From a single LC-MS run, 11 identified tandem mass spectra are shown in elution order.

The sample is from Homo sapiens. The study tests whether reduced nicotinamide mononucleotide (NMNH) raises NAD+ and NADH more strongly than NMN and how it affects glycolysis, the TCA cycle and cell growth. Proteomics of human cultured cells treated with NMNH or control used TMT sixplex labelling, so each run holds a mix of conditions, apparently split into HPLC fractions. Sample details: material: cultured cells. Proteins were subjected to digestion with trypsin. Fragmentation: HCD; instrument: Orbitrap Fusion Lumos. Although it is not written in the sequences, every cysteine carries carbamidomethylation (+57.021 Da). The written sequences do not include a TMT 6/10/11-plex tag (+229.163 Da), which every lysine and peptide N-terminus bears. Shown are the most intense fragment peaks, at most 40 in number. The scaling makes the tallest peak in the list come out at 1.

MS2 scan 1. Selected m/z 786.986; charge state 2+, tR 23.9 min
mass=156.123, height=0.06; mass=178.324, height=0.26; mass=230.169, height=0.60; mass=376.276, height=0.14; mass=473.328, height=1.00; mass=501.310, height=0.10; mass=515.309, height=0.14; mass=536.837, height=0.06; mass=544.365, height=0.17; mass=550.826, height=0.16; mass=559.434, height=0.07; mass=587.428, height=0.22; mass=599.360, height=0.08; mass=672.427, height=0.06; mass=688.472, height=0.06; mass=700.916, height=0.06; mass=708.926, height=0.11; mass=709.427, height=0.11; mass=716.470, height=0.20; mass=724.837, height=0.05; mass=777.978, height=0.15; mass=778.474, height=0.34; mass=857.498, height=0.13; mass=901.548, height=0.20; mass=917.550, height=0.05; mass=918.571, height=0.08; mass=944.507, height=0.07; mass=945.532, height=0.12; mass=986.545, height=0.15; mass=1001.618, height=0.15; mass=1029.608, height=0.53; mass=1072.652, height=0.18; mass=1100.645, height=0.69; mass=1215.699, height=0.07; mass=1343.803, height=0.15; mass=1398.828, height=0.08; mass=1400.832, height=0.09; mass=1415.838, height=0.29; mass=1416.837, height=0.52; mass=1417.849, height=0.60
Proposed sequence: KEANQAPK
ID confidence: very strong, 99%
Competing matches: -
Assigned peaks:
y1	376.28
y2	473.33
y3	544.37
y4	672.43
y6	857.50
y7	986.55
b1	587.43
b2	716.47
b4	901.55
b5	1029.61
b5(2+)	515.31
b6	1100.65
b6(2+)	550.83
a1	559.43
a2	688.47
a5	1001.62
a6	1072.65
precursor-H2O(2+)	777.98
precursor-NH3(2+)	778.47
intact tag	230.17

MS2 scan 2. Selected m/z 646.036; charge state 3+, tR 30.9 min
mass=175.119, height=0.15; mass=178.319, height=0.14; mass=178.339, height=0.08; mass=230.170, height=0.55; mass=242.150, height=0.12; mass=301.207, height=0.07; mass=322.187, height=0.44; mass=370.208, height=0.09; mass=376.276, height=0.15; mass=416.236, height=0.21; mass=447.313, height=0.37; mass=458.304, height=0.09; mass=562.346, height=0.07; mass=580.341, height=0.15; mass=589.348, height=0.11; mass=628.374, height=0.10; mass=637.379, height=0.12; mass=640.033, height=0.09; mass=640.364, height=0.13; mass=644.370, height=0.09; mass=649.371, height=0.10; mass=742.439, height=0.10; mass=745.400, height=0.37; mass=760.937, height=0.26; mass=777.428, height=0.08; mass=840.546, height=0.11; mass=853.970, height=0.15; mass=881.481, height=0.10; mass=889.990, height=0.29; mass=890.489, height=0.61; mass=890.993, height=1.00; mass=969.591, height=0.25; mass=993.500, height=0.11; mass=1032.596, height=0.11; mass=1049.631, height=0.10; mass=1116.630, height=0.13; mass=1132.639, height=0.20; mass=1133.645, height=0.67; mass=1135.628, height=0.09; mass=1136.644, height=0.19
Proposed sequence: ADGKISEQSDAK
ID confidence: very strong, 99%
Competing matches: -
Assigned peaks:
y1	376.28
y2	447.31
y3	562.35
y4	649.37
y5	777.43
y7	993.50
y10(2+)	760.94
b1	301.21
b2	416.24
b7(2+)	580.34
b8(2+)	644.37
b10(2+)	745.40
precursor-H2O(3+)	640.03
precursor-NH3(3+)	640.36
intact tag	230.17

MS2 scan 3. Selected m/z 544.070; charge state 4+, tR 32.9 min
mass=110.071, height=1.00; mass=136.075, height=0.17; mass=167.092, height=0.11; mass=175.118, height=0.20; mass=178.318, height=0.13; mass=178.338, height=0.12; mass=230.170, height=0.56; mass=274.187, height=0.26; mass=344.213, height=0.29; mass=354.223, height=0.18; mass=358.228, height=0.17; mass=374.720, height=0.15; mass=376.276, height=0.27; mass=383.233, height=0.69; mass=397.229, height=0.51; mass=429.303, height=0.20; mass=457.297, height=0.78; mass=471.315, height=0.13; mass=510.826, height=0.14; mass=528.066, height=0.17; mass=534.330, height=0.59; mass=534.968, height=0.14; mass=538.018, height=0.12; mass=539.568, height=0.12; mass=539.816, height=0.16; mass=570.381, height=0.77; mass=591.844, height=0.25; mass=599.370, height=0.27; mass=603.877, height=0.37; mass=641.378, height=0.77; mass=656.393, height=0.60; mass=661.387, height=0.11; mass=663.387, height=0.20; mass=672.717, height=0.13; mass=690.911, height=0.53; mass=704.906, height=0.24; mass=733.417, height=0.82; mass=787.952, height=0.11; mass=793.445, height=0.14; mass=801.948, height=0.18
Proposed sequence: QLQGHVVDGHKLEVR
ID confidence: very strong, 99%
Competing matches: -
Assigned peaks:
y1	175.12
y2	274.19
y7(2+)	534.33
y8(2+)	591.84
y9(2+)	641.38
y10(2+)	690.91
y12(2+)	787.95
b1	358.23
b2	471.32
b3	599.37
b4	656.39
b5	793.45
b5(2+)	397.23
precursor-H2O(4+)	539.57
precursor-NH3(4+)	539.82
immonium H	110.07
intact tag	230.17

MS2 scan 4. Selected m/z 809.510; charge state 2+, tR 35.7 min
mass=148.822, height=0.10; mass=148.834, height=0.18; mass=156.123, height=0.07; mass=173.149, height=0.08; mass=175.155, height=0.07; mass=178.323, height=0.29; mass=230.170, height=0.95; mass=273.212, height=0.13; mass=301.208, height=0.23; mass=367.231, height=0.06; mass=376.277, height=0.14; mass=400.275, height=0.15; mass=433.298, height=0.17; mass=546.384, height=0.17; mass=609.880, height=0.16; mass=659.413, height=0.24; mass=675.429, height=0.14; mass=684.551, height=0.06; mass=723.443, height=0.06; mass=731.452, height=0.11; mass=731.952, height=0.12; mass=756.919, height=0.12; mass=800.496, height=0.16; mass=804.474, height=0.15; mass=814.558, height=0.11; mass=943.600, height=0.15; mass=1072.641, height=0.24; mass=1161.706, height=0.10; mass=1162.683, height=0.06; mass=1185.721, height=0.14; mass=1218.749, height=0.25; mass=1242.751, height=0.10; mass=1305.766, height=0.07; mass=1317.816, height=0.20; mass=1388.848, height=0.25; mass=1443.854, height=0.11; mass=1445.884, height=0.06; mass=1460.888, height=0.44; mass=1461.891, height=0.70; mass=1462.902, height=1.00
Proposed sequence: AVGKEELGK
ID confidence: very strong, 99%
Competing matches: -
Assigned peaks:
y1	376.28
y2	433.30
y3	546.38
y4	675.43
y5	804.47
y7	1218.75
y7(2+)	609.88
y8	1317.82
y8(2+)	659.41
b1	301.21
b2	400.28
b4	814.56
b5	943.60
b6	1072.64
b7	1185.72
b8	1242.75
a1	273.21
intact tag	230.17

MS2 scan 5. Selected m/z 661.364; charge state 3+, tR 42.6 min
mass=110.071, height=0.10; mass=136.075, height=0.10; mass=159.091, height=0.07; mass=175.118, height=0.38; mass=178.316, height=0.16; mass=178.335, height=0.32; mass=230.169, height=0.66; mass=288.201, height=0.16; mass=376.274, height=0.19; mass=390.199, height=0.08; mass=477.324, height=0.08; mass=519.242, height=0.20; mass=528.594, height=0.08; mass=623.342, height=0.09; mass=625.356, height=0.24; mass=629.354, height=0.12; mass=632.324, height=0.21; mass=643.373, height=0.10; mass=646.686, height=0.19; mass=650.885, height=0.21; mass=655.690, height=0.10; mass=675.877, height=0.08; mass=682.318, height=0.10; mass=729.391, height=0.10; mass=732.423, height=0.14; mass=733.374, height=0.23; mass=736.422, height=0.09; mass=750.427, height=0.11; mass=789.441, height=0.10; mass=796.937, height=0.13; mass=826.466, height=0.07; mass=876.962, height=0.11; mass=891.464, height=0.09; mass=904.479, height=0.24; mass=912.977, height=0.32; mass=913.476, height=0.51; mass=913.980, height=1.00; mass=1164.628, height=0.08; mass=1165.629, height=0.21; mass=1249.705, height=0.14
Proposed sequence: CELTPLKYNTER
ID confidence: very strong, 99%
Competing matches: -
Assigned peaks:
y1	175.12
y5	682.32
y8	1249.71
y8(2+)	625.36
y9(2+)	675.88
y11(2+)	796.94
b1	390.20
b2	519.24
b3	632.32
b4	733.37
b7(2+)	650.89
b8(2+)	732.42
b9(2+)	789.44
b11(2+)	904.48
precursor-NH3(3+)	655.69
immonium Y	136.08
intact tag	230.17

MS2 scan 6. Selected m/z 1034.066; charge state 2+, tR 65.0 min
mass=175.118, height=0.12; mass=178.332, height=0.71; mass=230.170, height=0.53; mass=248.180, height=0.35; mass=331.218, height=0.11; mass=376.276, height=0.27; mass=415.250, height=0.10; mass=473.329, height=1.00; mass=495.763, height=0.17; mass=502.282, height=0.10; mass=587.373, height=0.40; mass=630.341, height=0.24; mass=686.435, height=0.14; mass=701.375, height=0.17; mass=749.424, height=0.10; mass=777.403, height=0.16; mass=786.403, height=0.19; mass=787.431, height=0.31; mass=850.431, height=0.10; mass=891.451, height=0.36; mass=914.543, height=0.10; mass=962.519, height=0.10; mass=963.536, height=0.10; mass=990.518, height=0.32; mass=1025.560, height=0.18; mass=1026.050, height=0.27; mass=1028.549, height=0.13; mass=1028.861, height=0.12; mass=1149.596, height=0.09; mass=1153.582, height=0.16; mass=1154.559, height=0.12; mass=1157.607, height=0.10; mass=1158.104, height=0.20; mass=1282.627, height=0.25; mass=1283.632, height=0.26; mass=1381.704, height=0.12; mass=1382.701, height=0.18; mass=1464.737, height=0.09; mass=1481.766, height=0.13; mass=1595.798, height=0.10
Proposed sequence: GQSQFNVYEVVNPK
ID confidence: very strong, 99%
Competing matches: -
Assigned peaks:
y1	376.28
y2	473.33
y3	587.37
y4	686.44
y6	914.54
b2	415.25
b3	502.28
b4	630.34
b5	777.40
b6	891.45
b7	990.52
b8	1153.58
b9	1282.63
b10	1381.70
a7	962.52
precursor-NH3(2+)	1025.56
intact tag	230.17
b9 isotope	1283.63
b10 isotope	1382.70

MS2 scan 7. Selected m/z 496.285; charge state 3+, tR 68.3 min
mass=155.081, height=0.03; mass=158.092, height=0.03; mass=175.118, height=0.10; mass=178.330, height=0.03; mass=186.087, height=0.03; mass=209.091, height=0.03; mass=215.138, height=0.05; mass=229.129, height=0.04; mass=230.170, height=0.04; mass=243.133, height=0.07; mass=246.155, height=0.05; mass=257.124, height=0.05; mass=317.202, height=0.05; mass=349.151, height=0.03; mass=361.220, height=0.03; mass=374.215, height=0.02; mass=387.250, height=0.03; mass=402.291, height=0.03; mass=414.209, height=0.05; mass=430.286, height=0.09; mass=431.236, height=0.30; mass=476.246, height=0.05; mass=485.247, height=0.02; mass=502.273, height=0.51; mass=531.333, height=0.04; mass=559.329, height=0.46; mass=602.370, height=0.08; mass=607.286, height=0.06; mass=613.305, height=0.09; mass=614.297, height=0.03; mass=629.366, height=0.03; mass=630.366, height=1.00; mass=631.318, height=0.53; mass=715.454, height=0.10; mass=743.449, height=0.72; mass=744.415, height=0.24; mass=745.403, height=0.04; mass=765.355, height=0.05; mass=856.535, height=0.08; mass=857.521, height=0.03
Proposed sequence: SIEALLEAGQAR
ID confidence: very strong, 99%
Competing matches: -
Assigned peaks:
y1	175.12
y2	246.16
y3	374.22
y4	431.24
y5	502.27
y6	631.32
b1	317.20
b2	430.29
b3	559.33
b4	630.37
b5	743.45
b6	856.54
y1-NH3	158.09
y2-NH3	229.13
y4-NH3	414.21
y5-NH3	485.25
y6-H2O	613.31
a2	402.29
a3	531.33
a4	602.37
a5	715.45
internal GQ	186.09
internal IE-CO	215.14
internal IE	243.13
internal AGQ	257.12
intact tag	230.17

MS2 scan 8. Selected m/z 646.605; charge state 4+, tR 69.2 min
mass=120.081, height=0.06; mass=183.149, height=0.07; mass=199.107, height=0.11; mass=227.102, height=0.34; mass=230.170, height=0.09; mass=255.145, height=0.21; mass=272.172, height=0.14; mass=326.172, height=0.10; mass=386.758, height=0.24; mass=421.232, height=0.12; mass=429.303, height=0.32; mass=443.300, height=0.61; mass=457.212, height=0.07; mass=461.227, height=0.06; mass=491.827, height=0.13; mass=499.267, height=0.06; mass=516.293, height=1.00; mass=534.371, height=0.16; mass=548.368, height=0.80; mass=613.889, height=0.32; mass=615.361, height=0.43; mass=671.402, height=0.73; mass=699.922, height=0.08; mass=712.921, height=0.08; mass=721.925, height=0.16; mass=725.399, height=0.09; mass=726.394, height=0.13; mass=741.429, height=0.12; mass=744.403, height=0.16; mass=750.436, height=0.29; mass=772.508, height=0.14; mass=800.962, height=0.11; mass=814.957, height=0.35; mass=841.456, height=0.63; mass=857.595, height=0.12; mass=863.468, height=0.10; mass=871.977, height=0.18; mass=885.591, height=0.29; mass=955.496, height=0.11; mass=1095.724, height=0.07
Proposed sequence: KANIPIMDTGENPEVPFPR
ID confidence: very strong, 99%
Competing matches: -
Assigned peaks:
y2	272.17
y4	516.29
y5	615.36
y6	744.40
y7	841.46
y7(2+)	421.23
y8	955.50
b3	772.51
b3(2+)	386.76
b4	885.59
b4(2+)	443.30
b5(2+)	491.83
b6	1095.72
b6(2+)	548.37
b7(2+)	613.89
b8(2+)	671.40
b9(2+)	721.93
b10(2+)	750.44
b11(2+)	814.96
b12(2+)	871.98
y2-NH3	255.15
y4-NH3	499.27
y6-H2O	726.39
b9-H2O(2+)	712.92
b10-H2O(2+)	741.43
b12-NH3(2+)	863.47
a4	857.60
internal PE-CO	199.11
internal PE	227.10
internal PEV	326.17
internal PIMD	457.21
immonium F	120.08
intact tag	230.17

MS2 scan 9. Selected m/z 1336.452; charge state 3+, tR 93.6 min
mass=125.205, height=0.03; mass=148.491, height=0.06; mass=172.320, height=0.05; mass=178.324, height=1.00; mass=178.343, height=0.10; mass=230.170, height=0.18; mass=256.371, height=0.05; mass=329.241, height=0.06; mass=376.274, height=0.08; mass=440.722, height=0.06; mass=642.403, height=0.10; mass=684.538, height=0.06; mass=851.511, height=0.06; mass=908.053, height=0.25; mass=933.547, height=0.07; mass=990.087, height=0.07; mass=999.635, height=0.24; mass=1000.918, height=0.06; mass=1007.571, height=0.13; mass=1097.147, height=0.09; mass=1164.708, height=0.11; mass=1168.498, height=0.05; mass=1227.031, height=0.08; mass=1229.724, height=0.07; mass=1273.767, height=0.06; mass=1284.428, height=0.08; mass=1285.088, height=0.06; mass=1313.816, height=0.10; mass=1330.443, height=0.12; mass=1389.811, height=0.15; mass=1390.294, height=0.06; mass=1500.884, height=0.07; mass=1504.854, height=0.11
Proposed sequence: VAIEHLDKISDSVLVDIKDTEPLIQTAK
ID confidence: strong, 90%
Competing matches: -
Assigned peaks:
y1	376.27
y7	999.64
y9	1229.72
y11(2+)	851.51
y12(2+)	908.05
y17(2+)	1164.71
y21(2+)	1500.88
b1	329.24
b4	642.40
b7	1007.57
b13(2+)	933.55
b14(2+)	990.09
b16(2+)	1097.15
b19(2+)	1389.81
b21(2+)	1504.85
precursor-H2O(3+)	1330.44
intact tag	230.17

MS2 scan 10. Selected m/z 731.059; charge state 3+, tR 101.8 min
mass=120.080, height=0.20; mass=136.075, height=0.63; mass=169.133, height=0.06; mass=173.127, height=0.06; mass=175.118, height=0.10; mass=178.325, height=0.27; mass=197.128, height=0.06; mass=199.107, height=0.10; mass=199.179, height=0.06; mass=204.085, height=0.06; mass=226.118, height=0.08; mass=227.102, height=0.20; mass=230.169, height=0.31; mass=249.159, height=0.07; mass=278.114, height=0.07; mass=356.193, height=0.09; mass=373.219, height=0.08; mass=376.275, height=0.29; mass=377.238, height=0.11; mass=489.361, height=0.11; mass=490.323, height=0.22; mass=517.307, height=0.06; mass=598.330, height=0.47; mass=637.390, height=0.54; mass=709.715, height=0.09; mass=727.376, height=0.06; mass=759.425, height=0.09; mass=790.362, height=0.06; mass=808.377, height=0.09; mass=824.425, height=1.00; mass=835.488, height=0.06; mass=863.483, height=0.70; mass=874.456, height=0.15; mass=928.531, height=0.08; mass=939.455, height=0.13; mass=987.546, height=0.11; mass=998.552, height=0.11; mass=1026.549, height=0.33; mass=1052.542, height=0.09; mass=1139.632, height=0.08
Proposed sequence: FLFPEYILDPEPQPTR
ID confidence: very strong, 99%
Competing matches: -
Assigned peaks:
y1	175.12
y3	373.22
y5	598.33
y6	727.38
y7	824.43
y8	939.46
y9	1052.54
b1	377.24
b2	490.32
b3	637.39
b5	863.48
b6	1026.55
b7	1139.63
y3-NH3	356.19
a5	835.49
a6	998.55
internal PT	199.11
internal PQ	226.12
internal PE	227.10
immonium F	120.08
immonium Y	136.08
intact tag	230.17

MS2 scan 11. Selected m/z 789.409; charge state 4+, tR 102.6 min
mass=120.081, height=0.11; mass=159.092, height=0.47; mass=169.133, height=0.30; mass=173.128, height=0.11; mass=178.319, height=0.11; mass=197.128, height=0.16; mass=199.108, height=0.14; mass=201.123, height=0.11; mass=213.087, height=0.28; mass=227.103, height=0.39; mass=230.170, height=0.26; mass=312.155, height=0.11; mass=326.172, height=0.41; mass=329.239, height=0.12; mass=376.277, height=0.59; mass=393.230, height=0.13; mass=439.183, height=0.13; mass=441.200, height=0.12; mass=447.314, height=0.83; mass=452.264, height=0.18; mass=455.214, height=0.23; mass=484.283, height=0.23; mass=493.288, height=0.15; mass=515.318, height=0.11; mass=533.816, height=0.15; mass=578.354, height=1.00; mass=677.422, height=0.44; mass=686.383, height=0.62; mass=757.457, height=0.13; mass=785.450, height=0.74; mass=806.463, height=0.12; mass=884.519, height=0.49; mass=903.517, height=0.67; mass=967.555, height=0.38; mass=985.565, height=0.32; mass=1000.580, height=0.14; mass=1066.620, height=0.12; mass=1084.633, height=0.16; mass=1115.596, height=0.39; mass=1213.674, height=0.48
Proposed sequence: VWGNVVTVEWADPVEEPDPEVMAK
ID confidence: very strong, 99%
Competing matches: -
Assigned peaks:
y1	376.28
y2	447.31
y3	578.35
y4	677.42
y5	806.46
y6	903.52
y6(2+)	452.26
y8	1115.60
b1	329.24
b2	515.32
b4	686.38
b5	785.45
b6	884.52
b7	985.57
b8	1084.63
b9	1213.67
b7-H2O	967.56
b8-H2O	1066.62
a5	757.46
internal PV-CO	169.13
internal VT-CO	173.13
internal PV	197.13
internal EP-CO	199.11
internal VT	201.12
internal DP	213.09
internal EP	227.10
internal DPV	312.16
internal PVE	326.17
internal EPDP	439.18
internal DPVE	441.20
internal PVEE	455.21
immonium W	159.09
intact tag	230.17